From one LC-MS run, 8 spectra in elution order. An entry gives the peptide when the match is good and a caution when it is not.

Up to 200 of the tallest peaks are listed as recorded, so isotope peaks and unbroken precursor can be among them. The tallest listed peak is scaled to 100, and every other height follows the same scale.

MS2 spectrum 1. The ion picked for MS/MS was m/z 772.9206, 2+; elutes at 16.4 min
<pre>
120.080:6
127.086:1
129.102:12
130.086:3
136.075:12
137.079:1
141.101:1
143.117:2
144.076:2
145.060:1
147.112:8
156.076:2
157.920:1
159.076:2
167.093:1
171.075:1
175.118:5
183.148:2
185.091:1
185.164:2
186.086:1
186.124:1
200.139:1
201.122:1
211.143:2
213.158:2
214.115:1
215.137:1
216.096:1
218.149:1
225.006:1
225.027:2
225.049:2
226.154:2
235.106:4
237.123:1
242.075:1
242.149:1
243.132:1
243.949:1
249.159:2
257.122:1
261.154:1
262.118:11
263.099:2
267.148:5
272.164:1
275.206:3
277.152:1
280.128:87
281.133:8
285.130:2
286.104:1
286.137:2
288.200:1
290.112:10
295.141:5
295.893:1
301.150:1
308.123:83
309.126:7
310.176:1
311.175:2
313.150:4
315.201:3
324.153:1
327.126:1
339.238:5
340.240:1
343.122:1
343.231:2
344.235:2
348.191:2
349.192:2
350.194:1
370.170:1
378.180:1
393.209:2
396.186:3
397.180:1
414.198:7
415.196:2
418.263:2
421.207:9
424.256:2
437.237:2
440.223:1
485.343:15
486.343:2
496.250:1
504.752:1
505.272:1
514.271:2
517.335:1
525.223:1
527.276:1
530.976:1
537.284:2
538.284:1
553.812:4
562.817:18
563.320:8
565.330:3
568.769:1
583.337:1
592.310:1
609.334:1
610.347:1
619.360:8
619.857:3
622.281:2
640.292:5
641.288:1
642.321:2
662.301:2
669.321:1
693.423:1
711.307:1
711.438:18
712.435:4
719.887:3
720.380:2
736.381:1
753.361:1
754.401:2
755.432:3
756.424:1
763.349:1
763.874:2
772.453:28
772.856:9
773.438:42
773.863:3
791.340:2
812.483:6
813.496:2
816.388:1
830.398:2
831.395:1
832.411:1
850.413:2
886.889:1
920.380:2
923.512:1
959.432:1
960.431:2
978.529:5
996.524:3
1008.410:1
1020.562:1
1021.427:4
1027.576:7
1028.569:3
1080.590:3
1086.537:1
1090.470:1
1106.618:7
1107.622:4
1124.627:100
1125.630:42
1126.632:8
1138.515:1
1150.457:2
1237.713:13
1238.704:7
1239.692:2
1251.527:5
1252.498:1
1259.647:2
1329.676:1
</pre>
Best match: (+57.02)-SYLPSQTPEPLKK
Assignment confidence: 0.65
Other contenders: something unlisted (0.35)
Peak assignments: 147.112 [y1], 275.206 [y2], 485.343 [y4], 711.438 [y6], 812.483 [y7], 1027.576 [y9], 1124.627 [y10], 562.817 [y10²⁺], 1237.713 [y11], 619.360 [y11²⁺], 145.060 [b1], 308.123 [b2], 421.207 [b3], 129.102 [y1-H2O], 130.086 [y1-NH3], 693.423 [y6-H2O], 923.512 [y8-NH3], 1106.618 [y10-H2O], 553.812 [y10-H2O²⁺], 290.112 [b2-H2O], 816.388 [b7-H2O], 280.128 [a2], 393.209 [a3], 183.148 [int(LP-CO)], 185.091 [int(PS)], 211.143 [int(LP)], 216.096 [int(SQ)], 249.159 [int(YL-CO)], 277.152 [int(YL)], 295.141 [int(PSQ-H2O)], 313.150 [int(PSQ)], 324.153 [int(PEP)], 339.238 [int(PLK)], 414.198 [int(PSQT)], 437.237 [int(PEPL)], 565.330 [int(PEPLK)], 640.292 [int(PSQTPE)], 136.075 [Y immonium], 137.079 [Y immonium 13C], 281.133 [a2 13C], 309.126 [b2 13C], 340.240 [int(PLK) 13C], 486.343 [y4 13C], 563.320 [y10²⁺ 13C], 619.857 [y11²⁺ 13C], 712.435 [y6 13C], 1107.622 [y10-H2O 13C], 1125.630 [y10 13C], 1126.632 [y10 13C2]

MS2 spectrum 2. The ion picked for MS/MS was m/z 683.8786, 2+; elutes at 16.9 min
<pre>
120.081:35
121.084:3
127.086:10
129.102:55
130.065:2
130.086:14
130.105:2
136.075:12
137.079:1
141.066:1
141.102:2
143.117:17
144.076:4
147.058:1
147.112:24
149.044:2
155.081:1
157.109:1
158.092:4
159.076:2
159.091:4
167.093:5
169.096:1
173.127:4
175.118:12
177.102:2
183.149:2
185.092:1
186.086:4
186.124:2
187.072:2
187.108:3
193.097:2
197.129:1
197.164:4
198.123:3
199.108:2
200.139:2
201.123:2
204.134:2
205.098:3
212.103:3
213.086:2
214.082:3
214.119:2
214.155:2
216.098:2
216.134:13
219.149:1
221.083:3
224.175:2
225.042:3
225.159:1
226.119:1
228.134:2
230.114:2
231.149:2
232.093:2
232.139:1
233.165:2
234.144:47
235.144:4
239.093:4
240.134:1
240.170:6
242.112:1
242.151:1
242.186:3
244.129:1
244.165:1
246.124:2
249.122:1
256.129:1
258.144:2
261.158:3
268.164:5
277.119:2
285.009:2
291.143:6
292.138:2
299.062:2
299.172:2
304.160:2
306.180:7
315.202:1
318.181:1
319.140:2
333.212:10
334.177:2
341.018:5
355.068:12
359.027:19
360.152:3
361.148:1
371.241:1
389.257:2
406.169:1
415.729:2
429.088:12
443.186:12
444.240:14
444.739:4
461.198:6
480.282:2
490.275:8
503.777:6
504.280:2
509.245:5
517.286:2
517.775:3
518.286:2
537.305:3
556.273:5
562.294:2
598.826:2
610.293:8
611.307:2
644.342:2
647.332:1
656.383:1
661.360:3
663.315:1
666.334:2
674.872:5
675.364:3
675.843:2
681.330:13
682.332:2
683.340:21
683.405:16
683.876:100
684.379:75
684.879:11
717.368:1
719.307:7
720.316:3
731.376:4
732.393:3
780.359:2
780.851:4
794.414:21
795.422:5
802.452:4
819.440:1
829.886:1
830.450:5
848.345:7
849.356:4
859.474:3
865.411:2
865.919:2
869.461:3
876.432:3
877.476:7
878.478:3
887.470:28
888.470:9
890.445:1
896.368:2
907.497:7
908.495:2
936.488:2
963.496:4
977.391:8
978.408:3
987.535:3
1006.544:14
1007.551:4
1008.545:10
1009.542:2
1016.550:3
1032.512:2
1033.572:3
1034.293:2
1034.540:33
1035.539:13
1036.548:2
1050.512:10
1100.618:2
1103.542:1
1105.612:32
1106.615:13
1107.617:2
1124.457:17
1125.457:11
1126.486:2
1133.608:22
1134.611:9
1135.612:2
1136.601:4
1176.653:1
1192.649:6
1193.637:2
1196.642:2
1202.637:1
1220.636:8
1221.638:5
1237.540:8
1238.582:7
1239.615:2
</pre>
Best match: (+57.02)-LYRPGSVGFVSK
Assignment confidence: 0.85
Other contenders: something unlisted (0.15)
Cleavages seen: 10 of 11
Residues whose order the peaks leave open: P4-G5
Peak assignments: 147.112 [y1], 234.144 [y2], 333.212 [y3], 480.282 [y4], 537.305 [y5], 877.476 [y9], 1033.572 [y10], 517.286 [y10²⁺], 1196.642 [y11], 598.826 [y11²⁺], 334.177 [b2], 490.275 [b3], 644.342 [b5], 731.376 [b6], 830.450 [b7], 415.729 [b7²⁺], 887.470 [b8], 444.240 [b8²⁺], 1034.540 [b9], 517.775 [b9²⁺], 1133.608 [b10], 1220.636 [b11], 129.102 [y1-H2O], 130.086 [y1-NH3], 216.134 [y2-H2O], 315.202 [y3-H2O], 1016.550 [y10-NH3], 869.461 [b8-H2O], 1202.637 [b11-H2O], 143.117 [a1], 306.180 [a2], 802.452 [a7], 859.474 [a8], 1006.544 [a9], 1105.612 [a10], 1192.649 [a11], 674.872 [parent-H2O²⁺], 675.364 [parent-NH3²⁺], 683.876 [parent²⁺], 127.086 [int(PG-CO)], 155.081 [int(PG)], 169.096 [int(SV-H2O)], 177.102 [int(GF-CO)], 187.108 [int(SV)], 205.098 [int(GF)], 226.119 [int(GSV-H2O)], 242.112 [int(PGS)], 244.129 [int(GSV)], 120.081 [F immonium], 136.075 [Y immonium], 121.084 [F immonium 13C], 130.105 [y1-H2O 13C], 137.079 [Y immonium 13C], 444.739 [b8²⁺ 13C], 684.379 [parent²⁺ 13C], 684.879 [parent²⁺ 13C2], 878.478 [y9 13C], 888.470 [b8 13C], 1007.551 [a9 13C], 1035.539 [b9 13C], 1036.548 [b9 13C2], 1106.615 [a10 13C], 1107.617 [a10 13C2], 1134.611 [b10 13C], 1135.612 [b10 13C2], 1221.638 [b11 13C]

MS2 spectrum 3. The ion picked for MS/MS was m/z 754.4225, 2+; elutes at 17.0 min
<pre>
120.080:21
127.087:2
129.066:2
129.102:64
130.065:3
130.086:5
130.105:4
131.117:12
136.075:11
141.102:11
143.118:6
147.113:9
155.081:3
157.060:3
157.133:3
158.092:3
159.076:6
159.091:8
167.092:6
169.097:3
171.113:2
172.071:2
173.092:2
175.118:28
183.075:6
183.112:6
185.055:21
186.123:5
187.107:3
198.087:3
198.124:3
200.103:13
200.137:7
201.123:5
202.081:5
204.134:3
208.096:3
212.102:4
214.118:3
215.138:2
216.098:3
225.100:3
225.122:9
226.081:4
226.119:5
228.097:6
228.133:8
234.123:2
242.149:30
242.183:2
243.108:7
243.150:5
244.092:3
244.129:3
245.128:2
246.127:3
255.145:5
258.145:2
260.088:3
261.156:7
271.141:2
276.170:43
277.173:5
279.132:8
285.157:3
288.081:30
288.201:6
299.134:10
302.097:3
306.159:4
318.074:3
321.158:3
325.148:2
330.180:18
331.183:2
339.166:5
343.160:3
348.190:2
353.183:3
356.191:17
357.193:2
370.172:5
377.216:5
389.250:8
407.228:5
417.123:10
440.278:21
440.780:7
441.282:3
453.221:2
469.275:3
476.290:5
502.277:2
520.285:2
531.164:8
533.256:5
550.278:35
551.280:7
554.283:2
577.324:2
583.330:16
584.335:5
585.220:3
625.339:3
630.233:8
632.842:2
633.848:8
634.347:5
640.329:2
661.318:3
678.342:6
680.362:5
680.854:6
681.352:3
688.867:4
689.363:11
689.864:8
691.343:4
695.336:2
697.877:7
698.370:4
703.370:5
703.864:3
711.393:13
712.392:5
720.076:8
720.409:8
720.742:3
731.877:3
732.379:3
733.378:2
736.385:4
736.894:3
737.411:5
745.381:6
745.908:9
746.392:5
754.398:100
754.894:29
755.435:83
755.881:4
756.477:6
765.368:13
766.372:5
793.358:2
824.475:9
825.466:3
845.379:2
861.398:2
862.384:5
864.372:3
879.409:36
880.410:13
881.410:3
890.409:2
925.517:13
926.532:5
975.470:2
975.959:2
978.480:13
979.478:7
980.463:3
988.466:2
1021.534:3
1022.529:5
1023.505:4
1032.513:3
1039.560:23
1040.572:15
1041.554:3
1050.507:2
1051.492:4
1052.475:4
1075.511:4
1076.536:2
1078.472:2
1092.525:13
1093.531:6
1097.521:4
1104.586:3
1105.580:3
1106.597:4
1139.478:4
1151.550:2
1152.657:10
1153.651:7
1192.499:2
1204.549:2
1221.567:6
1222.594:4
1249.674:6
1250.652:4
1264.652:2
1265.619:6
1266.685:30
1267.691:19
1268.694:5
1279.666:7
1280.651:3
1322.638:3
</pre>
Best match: IQNLNTLQH(+57.02)TLR
Assignment confidence: 0.75
Other contenders: something unlisted (0.25)
Peak assignments: 175.118 [y1], 288.201 [y2], 389.250 [y3], 583.330 [y4], 711.393 [y5], 824.475 [y6], 1039.560 [y8], 520.285 [y8²⁺], 1152.657 [y9], 1266.685 [y10], 633.848 [y10²⁺], 697.877 [y11²⁺], 242.149 [b2], 356.191 [b3], 469.275 [b4], 925.517 [b8], 158.092 [y1-NH3], 1021.534 [y8-H2O], 1022.529 [y8-NH3], 1249.674 [y10-NH3], 625.339 [y10-NH3²⁺], 688.867 [y11-H2O²⁺], 689.363 [y11-NH3²⁺], 225.122 [b2-NH3], 339.166 [b3-NH3], 441.282 [a4], 745.908 [parent-NH3²⁺], 243.150 [b2 13C], 357.193 [b3 13C], 584.335 [y4 13C], 634.347 [y10²⁺ 13C], 689.864 [y11-NH3²⁺ 13C], 712.392 [y5 13C], 1040.572 [y8 13C], 1153.651 [y9 13C], 1267.691 [y10 13C], 1268.694 [y10 13C2]

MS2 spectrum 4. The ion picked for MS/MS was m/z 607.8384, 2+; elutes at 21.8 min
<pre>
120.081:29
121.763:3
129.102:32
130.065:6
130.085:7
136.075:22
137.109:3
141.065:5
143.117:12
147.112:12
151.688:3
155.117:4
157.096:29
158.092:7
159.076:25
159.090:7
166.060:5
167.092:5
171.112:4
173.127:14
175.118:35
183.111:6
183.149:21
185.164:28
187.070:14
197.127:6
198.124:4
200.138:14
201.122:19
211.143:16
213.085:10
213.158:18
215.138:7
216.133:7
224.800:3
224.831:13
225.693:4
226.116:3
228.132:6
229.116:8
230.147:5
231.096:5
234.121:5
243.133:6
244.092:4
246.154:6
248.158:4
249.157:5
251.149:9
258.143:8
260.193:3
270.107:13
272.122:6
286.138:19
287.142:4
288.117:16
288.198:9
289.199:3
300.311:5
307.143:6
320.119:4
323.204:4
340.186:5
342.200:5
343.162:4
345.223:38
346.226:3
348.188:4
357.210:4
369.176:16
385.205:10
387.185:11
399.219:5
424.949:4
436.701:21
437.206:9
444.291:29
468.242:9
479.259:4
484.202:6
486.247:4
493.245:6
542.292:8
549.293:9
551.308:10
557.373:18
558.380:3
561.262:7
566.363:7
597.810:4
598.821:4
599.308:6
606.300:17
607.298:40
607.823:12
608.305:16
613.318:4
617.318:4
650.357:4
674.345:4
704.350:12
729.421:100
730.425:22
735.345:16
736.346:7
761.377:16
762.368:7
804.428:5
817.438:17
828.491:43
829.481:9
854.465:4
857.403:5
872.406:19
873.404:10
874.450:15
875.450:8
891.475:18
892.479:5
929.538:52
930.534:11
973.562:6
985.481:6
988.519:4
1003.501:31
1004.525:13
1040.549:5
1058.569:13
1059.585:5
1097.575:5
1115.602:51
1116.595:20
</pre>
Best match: VGETVD(+57.02)LVGLR
Assignment confidence: 0.90
Cleavages seen: 10 of 10
Residues whose order the peaks leave open: none
Peak assignments: 175.118 [y1], 288.198 [y2], 345.223 [y3], 444.291 [y4], 557.373 [y5], 729.421 [y6], 828.491 [y7], 929.538 [y8], 1058.569 [y9], 1115.602 [y10], 157.096 [b2], 286.138 [b3], 387.185 [b4], 486.247 [b5], 1040.549 [b10], 158.092 [y1-NH3], 1097.575 [y10-H2O], 549.293 [y10-H2O²⁺], 369.176 [b4-H2O], 468.242 [b5-H2O], 129.102 [a2], 258.143 [a3], 143.117 [int(GL-CO)], 159.076 [int(GE-CO)], 171.112 [int(GL)], 173.127 [int(TV-CO)], 183.111 [int(TV-H2O)], 185.164 [int(LV-CO)], 187.070 [int(GE)], 201.122 [int(TV)], 213.085 [int(ET-H2O)], 213.158 [int(LV)], 231.096 [int(ET)], 270.107 [int(GET-H2O)], 272.122 [int(VD(+57.02))], 288.117 [int(GET)], 385.205 [int(VD(+57.02)L)], 287.142 [b3 13C], 289.199 [y2 13C], 346.226 [y3 13C], 558.380 [y5 13C], 730.425 [y6 13C], 930.534 [y8 13C]

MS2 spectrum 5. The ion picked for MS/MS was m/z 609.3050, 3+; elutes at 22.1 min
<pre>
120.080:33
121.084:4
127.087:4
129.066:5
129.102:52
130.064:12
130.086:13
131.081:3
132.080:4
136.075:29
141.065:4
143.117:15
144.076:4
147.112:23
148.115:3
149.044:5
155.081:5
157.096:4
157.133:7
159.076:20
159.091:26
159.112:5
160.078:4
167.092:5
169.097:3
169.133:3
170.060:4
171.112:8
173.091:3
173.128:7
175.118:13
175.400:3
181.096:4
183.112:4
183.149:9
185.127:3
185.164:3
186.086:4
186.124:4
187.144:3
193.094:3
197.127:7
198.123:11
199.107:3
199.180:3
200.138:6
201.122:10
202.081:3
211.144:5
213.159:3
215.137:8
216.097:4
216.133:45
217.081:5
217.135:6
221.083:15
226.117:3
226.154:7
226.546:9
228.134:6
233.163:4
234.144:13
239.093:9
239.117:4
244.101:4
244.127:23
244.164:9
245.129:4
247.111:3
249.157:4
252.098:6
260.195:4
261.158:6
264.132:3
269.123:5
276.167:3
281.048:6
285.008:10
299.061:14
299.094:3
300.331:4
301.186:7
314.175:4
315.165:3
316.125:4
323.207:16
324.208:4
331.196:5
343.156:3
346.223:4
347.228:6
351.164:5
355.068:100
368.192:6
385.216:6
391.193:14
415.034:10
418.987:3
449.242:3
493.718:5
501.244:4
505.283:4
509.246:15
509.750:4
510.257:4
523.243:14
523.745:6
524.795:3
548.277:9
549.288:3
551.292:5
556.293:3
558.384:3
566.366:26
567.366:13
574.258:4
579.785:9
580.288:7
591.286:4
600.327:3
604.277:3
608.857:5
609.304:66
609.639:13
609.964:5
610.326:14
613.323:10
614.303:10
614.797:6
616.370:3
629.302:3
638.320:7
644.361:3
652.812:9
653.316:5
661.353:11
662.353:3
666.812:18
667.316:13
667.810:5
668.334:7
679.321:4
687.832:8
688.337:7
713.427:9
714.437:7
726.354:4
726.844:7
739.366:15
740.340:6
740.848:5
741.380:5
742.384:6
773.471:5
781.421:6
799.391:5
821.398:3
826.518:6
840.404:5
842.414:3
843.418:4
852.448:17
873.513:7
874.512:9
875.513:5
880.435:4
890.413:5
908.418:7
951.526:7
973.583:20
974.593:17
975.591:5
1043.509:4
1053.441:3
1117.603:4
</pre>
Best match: RIDYLC(+57.02)SHLC(+71.04)FLSK
Assignment confidence: 0.90
Cleavages seen: 11 of 13
Residues whose order the peaks leave open: R1-D3
Peak assignments: 147.112 [y1], 234.144 [y2], 347.228 [y3], 668.334 [y5], 781.421 [y6], 385.216 [b3], 548.277 [b4], 661.353 [b5], 821.398 [b6], 908.418 [b7], 523.243 [b8²⁺], 579.785 [b9²⁺], 666.812 [b10²⁺], 740.340 [b11²⁺], 840.404 [b13²⁺], 129.102 [y1-H2O], 130.086 [y1-NH3], 216.133 [y2-H2O], 574.258 [y9-H2O²⁺], 127.087 [b2-NH3²⁺], 368.192 [b3-NH3], 890.413 [b7-H2O], 609.304 [parent³⁺], 120.080 [F immonium], 136.075 [Y immonium], 121.084 [F immonium 13C], 148.115 [y1 13C], 217.135 [y2-H2O 13C], 523.745 [b8²⁺ 13C], 580.288 [b9²⁺ 13C], 609.639 [parent³⁺ 13C], 662.353 [b5 13C], 667.316 [b10²⁺ 13C], 740.848 [b11²⁺ 13C]

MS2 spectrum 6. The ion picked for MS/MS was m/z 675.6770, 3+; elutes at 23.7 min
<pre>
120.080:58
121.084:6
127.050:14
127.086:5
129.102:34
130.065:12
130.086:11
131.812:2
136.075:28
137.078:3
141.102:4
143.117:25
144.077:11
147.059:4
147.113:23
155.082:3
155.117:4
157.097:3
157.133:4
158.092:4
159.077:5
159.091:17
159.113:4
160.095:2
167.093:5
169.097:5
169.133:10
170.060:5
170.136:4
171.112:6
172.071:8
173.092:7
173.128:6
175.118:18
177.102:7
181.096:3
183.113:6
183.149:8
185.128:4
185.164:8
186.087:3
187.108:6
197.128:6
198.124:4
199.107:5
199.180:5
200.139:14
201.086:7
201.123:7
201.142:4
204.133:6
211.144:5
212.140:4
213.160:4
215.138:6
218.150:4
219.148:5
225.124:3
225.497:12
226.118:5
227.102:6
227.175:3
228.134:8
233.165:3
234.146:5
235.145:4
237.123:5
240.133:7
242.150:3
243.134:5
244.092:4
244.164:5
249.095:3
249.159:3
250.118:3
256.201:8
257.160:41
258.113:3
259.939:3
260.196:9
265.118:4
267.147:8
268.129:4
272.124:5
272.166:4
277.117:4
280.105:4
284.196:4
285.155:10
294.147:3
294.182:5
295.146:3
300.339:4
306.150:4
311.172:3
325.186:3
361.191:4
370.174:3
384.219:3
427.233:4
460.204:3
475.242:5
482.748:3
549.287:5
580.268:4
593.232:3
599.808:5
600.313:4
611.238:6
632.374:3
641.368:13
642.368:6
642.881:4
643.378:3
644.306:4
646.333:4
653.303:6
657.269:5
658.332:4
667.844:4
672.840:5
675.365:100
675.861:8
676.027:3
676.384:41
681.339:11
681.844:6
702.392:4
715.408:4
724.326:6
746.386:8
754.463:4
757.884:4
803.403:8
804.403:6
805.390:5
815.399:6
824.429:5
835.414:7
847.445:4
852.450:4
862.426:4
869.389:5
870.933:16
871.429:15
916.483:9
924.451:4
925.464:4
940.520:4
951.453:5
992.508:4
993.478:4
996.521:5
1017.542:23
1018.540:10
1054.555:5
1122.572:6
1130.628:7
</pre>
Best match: (+57.02)-NIAAESDHITLQSINWR
Assignment confidence: 0.90
Cleavages seen: 8 of 16
Residues whose order the peaks leave open: E5-H8, T10-I14, N15-W16
Peak assignments: 175.118 [y1], 475.242 [y3], 1017.542 [y8], 1130.628 [y9], 835.414 [y14²⁺], 870.933 [y15²⁺], 172.071 [b1], 285.155 [b2], 427.233 [b4], 158.092 [y1-NH3], 658.332 [y5-NH3], 862.426 [y15-NH3²⁺], 267.147 [b2-H2O], 268.129 [b2-NH3], 144.077 [a1], 257.160 [a2], 272.124 [int(AAE)], 159.091 [W immonium], 160.095 [W immonium 13C], 871.429 [y15²⁺ 13C], 1018.540 [y8 13C]

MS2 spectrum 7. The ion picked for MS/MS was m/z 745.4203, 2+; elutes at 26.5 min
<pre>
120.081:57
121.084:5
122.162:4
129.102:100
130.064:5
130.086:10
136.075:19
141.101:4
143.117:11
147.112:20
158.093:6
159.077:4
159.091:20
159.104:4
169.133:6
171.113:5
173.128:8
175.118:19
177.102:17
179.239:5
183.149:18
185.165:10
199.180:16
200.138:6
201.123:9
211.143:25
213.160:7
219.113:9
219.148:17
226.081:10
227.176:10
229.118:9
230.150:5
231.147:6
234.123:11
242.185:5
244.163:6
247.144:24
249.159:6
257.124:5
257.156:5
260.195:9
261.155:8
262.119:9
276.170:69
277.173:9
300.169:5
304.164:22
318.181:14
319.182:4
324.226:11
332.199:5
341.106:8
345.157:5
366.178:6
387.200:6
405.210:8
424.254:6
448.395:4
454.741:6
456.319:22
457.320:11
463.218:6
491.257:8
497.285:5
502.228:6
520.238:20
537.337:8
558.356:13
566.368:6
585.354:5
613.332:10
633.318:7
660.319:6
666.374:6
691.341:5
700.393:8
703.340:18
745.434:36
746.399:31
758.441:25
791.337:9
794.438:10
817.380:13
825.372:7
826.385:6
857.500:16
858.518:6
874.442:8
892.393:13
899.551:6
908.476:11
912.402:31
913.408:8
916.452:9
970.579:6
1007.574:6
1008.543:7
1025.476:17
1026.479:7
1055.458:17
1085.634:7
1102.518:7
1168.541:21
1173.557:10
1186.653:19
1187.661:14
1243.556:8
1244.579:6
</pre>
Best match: (+57.02)-VFTDIVAEGLQIK
Assignment confidence: 0.70
Other contenders: something unlisted (0.30)
Peak assignments: 147.112 [y1], 260.195 [y2], 558.356 [y5], 758.441 [y7], 857.500 [y8], 970.579 [y9], 1085.634 [y10], 1186.653 [y11], 304.164 [b2], 405.210 [b3], 520.238 [b4], 633.318 [b5], 130.086 [y1-NH3], 242.185 [y2-H2O], 387.200 [b3-H2O], 502.228 [b4-H2O], 129.102 [a1], 276.170 [a2], 120.081 [F immonium], 121.084 [F immonium 13C], 277.173 [a2 13C], 1187.661 [y11 13C]

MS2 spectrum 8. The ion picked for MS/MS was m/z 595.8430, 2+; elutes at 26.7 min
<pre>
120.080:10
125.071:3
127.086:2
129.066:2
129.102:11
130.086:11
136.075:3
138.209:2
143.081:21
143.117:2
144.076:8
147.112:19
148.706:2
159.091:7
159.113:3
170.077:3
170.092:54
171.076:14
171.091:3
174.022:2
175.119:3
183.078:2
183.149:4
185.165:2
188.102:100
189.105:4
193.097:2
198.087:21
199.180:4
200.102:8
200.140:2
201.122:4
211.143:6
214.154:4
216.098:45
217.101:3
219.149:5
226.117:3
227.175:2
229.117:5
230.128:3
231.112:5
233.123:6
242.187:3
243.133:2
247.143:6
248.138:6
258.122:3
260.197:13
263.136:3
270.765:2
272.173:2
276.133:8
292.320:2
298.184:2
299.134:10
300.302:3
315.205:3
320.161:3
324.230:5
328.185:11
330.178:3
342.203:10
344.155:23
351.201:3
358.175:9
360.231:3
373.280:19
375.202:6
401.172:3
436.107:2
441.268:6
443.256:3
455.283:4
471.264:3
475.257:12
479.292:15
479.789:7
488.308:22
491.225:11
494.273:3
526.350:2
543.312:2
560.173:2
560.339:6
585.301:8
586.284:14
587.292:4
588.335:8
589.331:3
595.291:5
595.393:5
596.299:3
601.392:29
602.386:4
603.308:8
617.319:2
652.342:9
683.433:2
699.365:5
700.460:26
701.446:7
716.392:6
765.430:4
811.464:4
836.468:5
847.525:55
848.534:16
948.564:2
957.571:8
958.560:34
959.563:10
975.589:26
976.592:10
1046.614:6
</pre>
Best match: (+57.02)-SAQFVLDLLK
Assignment confidence: 0.85
Other contenders: something unlisted (0.15)
Cleavages seen: 9 of 9
Residues whose order the peaks leave open: none
Peak assignments: 147.112 [y1], 260.197 [y2], 373.280 [y3], 488.308 [y4], 601.392 [y5], 700.460 [y6], 847.525 [y7], 975.589 [y8], 1046.614 [y9], 216.098 [b2], 344.155 [b3], 491.225 [b4], 129.102 [y1-H2O], 130.086 [y1-NH3], 242.187 [y2-H2O], 683.433 [y6-NH3], 957.571 [y8-H2O], 958.560 [y8-NH3], 479.292 [y8-H2O²⁺], 198.087 [b2-H2O], 188.102 [a2], 199.180 [int(LL-CO)], 200.102 [int(AQ)], 201.122 [int(LD-CO)], 219.149 [int(FV-CO)], 227.175 [int(LL)], 229.117 [int(LD)], 247.143 [int(FV)], 248.138 [int(QF-CO)], 276.133 [int(QF)], 328.185 [int(VLD)], 342.203 [int(LDL)], 360.231 [int(FVL)], 375.202 [int(QFV)], 441.268 [int(VLDL)], 455.283 [int(LDLL)], 475.257 [int(FVLD)], 120.080 [F immonium], 189.105 [a2 13C], 217.101 [b2 13C], 479.789 [y8-H2O²⁺ 13C], 848.534 [y7 13C], 959.563 [y8-NH3 13C], 976.592 [y8 13C]

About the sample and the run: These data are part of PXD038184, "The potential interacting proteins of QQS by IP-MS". The biological material was derived from Arabidopsis thaliana. Digestion enzyme: trypsin. The peptide ions were fragmented by HCD; the mass spectrometer was LTQ.